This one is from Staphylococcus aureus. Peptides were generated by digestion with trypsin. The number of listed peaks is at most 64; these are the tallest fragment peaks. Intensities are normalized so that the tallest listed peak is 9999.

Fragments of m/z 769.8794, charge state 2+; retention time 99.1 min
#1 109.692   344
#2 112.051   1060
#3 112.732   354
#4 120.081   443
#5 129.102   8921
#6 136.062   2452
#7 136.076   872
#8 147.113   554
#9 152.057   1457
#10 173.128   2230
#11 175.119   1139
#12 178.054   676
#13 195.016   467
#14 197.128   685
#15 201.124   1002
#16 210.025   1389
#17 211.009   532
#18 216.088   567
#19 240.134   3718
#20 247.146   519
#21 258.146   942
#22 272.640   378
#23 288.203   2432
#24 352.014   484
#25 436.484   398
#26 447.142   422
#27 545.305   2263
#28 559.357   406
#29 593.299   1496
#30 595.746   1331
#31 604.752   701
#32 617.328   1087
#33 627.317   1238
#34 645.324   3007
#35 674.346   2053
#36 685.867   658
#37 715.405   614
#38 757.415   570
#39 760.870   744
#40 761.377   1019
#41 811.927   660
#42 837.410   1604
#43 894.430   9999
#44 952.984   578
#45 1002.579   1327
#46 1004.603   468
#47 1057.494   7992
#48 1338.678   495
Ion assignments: 175.119 y1; 288.203 y2; 545.305 y5; 674.346 y6; 837.410 y7; 894.430 y8; 1057.494 y9; 593.299 y10^2; 645.324 b5; 627.317 b5-H2O; 197.128 a2; 617.328 a5; 760.870 precursor-H2O^2; 240.134 internal-EK-H2O; 258.146 internal-EK; 136.076 immonium Y; 761.377 precursor-H2O^2+i
Plausible peptides:
- [Gln->pyro-Glu]-QIEKYGYEGAELR (99%)
PTMs: cyclisation to pyroglutamate on the N-terminus
Monoisotopic mass: 1537.7413 Da
Precursor error: +1.9 ppm
Matched intensity: 57%
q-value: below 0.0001
Order not fixed by the main ion series: Q1-E3, G9-E11